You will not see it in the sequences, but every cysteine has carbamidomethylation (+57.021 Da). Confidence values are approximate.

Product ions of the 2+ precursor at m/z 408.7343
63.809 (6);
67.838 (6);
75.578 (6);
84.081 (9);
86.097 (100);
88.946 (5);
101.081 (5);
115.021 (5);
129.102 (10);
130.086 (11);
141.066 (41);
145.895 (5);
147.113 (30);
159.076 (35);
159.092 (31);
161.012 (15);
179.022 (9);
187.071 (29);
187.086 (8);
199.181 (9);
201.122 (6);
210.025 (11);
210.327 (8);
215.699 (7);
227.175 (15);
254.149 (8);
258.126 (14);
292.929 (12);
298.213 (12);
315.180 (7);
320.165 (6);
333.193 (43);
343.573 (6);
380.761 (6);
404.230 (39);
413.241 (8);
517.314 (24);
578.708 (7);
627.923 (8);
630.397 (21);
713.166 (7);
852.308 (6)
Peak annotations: 84.081 -> imm. K-NH3, 86.097 -> imm. L/I, 129.102 -> y_1-H2O, 130.086 -> y_1-NH3, 147.113 -> y_1, 159.076 -> a_2, 159.092 -> imm. W, 187.071 -> b_2, 199.181 -> internal LL-CO, 227.175 -> internal LL, 258.126 -> internal AW, 298.213 -> internal LLA, 315.180 -> y_2-H2O, 333.193 -> y_2, 404.230 -> y_3, 413.241 -> b_4, 517.314 -> y_4, 630.397 -> y_5
Putative peptide: ADLLAWK (high, 99%)
Mods: none
Formula: C39H61N9O10
Calculated mass: 815.4541 Da
Precursor mass error: -0.1 ppm
Neutral mass: 815.454 Da
Stretches of unproven order: A1-D2

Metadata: Species in the dataset: Leishmania tarentolae and Trypanosoma cruzi cruzi. Proteins were subjected to digestion with trypsin. The measurements were made on Q Exactive.